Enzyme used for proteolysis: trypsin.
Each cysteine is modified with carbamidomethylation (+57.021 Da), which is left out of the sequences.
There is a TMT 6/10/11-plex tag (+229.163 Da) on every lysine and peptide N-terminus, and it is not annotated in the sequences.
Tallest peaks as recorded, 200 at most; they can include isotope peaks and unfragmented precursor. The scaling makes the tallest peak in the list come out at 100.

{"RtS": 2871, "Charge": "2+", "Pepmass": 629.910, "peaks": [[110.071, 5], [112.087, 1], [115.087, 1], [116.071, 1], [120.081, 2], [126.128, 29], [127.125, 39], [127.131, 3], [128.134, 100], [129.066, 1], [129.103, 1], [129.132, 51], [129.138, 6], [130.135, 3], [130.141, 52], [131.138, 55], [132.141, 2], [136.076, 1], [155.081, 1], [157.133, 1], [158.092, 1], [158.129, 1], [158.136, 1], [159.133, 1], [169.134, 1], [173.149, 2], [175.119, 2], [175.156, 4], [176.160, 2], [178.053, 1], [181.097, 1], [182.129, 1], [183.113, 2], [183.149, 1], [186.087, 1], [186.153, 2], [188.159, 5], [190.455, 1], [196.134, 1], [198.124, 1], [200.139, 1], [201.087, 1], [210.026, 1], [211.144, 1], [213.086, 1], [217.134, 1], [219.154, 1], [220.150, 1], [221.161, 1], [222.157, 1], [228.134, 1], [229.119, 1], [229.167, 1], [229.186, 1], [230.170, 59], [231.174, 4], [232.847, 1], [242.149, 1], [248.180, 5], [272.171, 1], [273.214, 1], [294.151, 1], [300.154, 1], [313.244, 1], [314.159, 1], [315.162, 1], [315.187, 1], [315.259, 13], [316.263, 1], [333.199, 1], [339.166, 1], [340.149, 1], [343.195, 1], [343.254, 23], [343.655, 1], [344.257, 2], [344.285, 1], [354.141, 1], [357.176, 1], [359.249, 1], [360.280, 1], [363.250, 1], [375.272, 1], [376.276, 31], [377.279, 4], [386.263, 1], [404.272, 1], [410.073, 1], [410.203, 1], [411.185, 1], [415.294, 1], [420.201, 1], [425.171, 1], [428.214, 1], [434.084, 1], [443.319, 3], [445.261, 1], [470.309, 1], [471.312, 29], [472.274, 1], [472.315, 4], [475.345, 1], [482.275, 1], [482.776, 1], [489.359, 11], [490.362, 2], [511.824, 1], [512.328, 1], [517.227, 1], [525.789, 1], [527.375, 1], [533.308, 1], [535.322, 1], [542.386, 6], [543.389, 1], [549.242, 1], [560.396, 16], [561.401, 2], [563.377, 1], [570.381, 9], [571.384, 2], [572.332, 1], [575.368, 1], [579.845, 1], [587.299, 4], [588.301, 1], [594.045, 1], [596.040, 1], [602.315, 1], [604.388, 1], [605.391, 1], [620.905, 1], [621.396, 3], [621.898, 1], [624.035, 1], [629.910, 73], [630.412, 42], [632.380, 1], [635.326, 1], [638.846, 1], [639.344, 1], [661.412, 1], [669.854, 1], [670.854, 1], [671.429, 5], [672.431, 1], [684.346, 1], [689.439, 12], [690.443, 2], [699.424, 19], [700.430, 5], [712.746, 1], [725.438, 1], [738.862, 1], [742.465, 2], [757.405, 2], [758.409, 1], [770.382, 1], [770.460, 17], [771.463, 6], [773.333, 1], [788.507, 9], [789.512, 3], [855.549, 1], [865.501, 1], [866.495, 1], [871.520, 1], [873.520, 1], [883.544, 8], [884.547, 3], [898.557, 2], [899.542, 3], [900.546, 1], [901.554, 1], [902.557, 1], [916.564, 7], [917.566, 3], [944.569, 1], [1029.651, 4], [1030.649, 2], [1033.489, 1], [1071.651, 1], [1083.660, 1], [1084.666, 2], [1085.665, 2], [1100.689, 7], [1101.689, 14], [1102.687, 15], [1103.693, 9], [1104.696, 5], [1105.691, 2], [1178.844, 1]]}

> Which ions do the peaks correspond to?
y1 +K = 376.276, y2 +I = 489.359, y3 +A = 560.396, y4 +E = 689.439, y5 +V = 788.507, y6 +Q = 916.564, b1 +L = 343.254, b2 +Q = 471.312, b3 +V = 570.381, b4 +E = 699.424, b5 +A = 770.460, b6 +I = 883.544, y1-NH3 = 359.249, y4-H2O = 671.429, y6-H2O = 898.557, y6-NH3 = 899.542, a1 = 315.259, a2 = 443.319, a3 = 542.386, a5 = 742.465, a6 = 855.549, parent-H2O²⁺ = 620.905, parent-NH3²⁺ = 621.396, parent²⁺ = 629.910, int QV-CO = 200.139, int EA = 201.087, int QV = 228.134, int VE = 229.119, int VEA = 300.154, int QVE-H2O = 339.166, int QVE = 357.176, int QVEA = 428.214, intact tag = 230.170, reporter = 126.128, reporter = 127.125, reporter = 127.131, reporter = 128.134, reporter = 129.132, reporter = 129.138, reporter = 130.135, reporter = 130.141, reporter = 131.138, reporter+i = 132.141, intact tag+i = 231.174, a1+i = 316.263, b1+i = 344.257, y1+i = 377.279, b2+i = 472.315, y2+i = 490.362, a3+i = 543.389, y3+i = 561.401, b3+i = 571.384, parent-NH3²⁺+i = 621.898, parent²⁺+i = 630.412, y4-H2O+i = 672.431, y4+i = 690.443, b4+i = 700.430, b5+i = 771.463, y5+i = 789.512, b6+i = 884.547, y6-NH3+i = 900.546, y6+i = 917.566

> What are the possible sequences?
#1 LQVEAIK, probability 99%

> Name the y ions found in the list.
y1, y2, y3, y4, y5 and y6.

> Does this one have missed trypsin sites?
None present.

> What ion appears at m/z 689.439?
The m/z 689.439 peak is y4, meaning the last 4 residues (EAIK), charge 1+.

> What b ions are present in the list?
b1, b2, b3, b4, b5 and b6.